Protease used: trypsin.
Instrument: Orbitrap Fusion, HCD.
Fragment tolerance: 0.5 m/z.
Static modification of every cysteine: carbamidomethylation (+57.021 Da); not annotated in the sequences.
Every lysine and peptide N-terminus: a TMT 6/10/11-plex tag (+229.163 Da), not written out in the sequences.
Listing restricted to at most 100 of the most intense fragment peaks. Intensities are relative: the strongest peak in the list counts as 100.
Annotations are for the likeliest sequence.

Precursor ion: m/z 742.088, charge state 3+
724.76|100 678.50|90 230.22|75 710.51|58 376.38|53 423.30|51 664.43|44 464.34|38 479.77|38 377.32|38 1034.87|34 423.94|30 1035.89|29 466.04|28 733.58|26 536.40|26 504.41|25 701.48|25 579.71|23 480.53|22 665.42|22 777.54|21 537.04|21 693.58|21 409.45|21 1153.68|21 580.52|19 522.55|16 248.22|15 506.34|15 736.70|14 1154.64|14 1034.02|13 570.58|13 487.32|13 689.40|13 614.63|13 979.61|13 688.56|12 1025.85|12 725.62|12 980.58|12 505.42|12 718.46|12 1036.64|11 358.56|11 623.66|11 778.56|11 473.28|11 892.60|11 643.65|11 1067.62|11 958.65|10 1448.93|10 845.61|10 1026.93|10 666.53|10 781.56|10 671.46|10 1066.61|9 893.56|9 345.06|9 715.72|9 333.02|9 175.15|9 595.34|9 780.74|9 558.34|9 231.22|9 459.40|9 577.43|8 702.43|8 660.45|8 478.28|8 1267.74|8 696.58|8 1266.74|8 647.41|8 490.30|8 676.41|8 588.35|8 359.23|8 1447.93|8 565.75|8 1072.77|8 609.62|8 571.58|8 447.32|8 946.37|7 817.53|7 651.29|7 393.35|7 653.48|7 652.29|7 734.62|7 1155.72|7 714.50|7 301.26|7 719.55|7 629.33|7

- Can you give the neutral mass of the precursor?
  The m/z less the proton mass (1.00728), all multiplied by 3, is 2223.242 Da.

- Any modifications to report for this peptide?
  No modification to report.

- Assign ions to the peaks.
  y3^2+ = 333.02; y1 = 376.38; b3^2+ = 423.30; b4^2+ = 479.77; y2-17 = 487.32; y6^2+ = 490.30; y2 = 504.41; b5^2+ = 536.40; y8^2+ = 577.43; b7-18^2+ = 614.63; b7^2+ = 623.66; y3-17 = 647.41; y3 = 664.43; y3 isotope = 665.42; a2 = 688.56; b9^2+ = 724.76; y4 = 777.54; y4 isotope = 778.56; a3 = 817.53; b3 = 845.61; y5 = 892.60; b4 = 958.65; y6 = 979.61; y7 = 1066.61; y8 = 1153.68; y8 isotope = 1154.64; y9 = 1266.74; b9 = 1447.93

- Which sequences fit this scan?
    KEEILSSSDICQK - near certain

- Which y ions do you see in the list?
  y1, y2, y3, y4, y5, y6, y7, y8 and y9.

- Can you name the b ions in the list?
  b3, b4, b5, b7 and b9.

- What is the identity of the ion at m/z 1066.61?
  m/z 1066.61 = y7; the last 7 residues (SSDICQK), charge 1+.